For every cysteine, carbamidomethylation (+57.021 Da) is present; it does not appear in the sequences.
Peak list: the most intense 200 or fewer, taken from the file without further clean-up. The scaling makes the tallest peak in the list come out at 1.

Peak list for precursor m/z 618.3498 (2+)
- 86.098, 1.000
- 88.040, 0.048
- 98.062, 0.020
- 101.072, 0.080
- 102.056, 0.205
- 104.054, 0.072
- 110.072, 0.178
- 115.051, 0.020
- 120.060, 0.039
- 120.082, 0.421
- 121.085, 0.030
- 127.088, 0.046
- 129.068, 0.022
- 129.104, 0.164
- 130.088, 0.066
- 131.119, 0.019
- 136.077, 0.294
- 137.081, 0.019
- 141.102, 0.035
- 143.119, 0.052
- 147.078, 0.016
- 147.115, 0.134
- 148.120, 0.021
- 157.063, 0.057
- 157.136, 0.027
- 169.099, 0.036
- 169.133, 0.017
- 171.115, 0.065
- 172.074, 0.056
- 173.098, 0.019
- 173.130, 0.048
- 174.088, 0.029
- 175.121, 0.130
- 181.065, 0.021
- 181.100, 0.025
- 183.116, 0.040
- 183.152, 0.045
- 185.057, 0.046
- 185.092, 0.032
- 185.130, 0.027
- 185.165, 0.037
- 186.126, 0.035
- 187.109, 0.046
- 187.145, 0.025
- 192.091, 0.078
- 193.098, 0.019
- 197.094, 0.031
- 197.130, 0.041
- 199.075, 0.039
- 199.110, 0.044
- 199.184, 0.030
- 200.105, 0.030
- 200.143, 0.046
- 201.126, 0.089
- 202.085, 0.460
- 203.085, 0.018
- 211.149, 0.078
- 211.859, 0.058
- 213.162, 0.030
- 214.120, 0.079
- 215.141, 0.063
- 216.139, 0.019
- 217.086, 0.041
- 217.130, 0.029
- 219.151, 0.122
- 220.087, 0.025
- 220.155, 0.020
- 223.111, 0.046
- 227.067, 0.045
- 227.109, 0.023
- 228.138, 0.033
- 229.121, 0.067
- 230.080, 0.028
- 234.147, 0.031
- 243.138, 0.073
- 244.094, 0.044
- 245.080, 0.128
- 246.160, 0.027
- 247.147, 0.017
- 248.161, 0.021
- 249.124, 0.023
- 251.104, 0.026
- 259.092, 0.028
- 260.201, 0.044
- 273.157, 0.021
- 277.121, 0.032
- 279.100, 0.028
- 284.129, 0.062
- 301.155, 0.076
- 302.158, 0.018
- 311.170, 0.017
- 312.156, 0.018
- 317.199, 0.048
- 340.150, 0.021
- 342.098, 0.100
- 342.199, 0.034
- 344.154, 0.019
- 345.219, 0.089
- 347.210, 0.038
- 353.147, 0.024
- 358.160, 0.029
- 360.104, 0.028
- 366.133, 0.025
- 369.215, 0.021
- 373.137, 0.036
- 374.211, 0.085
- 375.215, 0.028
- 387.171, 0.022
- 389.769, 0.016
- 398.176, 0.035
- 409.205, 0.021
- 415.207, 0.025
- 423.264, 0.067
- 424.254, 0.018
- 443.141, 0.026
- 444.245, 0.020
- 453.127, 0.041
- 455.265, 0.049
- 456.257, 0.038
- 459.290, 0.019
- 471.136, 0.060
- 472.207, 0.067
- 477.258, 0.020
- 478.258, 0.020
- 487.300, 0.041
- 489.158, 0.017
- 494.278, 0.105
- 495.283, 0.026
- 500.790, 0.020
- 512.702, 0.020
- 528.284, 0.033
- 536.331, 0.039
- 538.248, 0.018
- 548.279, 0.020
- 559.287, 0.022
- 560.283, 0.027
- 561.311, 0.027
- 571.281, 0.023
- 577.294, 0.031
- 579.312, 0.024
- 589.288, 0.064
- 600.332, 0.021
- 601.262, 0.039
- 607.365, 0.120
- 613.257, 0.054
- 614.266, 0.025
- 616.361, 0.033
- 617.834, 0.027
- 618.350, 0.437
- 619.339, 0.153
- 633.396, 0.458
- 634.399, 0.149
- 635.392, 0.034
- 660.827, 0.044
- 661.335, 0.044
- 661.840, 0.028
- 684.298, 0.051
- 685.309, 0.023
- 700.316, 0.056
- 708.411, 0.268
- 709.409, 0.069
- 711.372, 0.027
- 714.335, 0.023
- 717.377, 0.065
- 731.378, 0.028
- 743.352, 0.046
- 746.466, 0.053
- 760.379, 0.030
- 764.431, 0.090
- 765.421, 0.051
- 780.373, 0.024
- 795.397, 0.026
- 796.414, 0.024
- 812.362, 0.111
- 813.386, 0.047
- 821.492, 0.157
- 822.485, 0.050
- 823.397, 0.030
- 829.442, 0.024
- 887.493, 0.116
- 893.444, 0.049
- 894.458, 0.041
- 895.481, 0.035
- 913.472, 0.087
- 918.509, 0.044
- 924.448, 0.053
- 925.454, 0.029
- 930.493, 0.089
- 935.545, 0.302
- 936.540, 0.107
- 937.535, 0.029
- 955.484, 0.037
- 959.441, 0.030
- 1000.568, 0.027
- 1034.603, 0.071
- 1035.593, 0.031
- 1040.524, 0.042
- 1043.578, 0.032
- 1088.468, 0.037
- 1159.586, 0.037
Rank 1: SNVNLTIFTAR (0.99)
Modified residues: none
Elemental formula: C54H90N16O17
Precursor mass error: +14.6 ppm
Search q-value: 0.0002
Neutral mass: 1234.685 Da
Peptide ends: one end was not made by the enzyme
Identified fragments: 86.098 -> imm L/I, 120.082 -> imm F, 121.085 -> imm F isotope, 174.088 -> a2, 175.121 -> y1, 185.057 -> b2-NH3, 202.085 -> b2, 246.160 -> y2, 273.157 -> a3, 284.129 -> b3-NH3, 301.155 -> b3, 302.158 -> b3 isotope, 347.210 -> y3, 398.176 -> b4-NH3, 477.258 -> y4-NH3, 494.278 -> y4, 495.283 -> y4 isotope, 528.284 -> b5, 607.365 -> y5, 618.350 -> prec 2+, 708.411 -> y6, 709.409 -> y6 isotope, 821.492 -> y7, 918.509 -> y8-NH3, 935.545 -> y8, 936.540 -> y8 isotope, 937.535 -> y8 2nd isotope, 1034.603 -> y9, 1043.578 -> b10-H2O

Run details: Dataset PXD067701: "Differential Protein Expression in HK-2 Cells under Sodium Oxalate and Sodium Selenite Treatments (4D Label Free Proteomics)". Origin (species): Homo sapiens. Recorded for this sample: strain: HK-2; material: cells. Proteins were digested with trypsin. Peptides were fragmented with HCD and the spectra were recorded on Q Exactive.